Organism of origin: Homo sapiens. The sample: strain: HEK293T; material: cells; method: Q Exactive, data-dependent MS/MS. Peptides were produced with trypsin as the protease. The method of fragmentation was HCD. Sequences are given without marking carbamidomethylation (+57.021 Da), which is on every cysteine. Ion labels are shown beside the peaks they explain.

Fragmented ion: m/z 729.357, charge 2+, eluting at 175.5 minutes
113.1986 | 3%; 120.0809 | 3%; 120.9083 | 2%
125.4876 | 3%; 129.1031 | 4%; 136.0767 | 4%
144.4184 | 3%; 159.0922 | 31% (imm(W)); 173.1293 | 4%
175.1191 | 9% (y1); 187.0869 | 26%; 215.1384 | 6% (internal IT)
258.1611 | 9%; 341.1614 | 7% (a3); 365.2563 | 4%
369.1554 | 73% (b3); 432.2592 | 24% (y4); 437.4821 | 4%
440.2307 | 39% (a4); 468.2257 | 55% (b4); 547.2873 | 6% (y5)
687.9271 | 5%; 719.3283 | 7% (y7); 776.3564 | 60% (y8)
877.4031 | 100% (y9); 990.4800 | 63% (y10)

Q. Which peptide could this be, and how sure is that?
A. (-17.03)-QAWVITGGDDSGIR
Estimated probability: 0.99

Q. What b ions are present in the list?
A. b3 and b4.

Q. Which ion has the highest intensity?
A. That's y9 at m/z 877.4031, in other words the last 9 residues (TGGDDSGIR), charge 1+.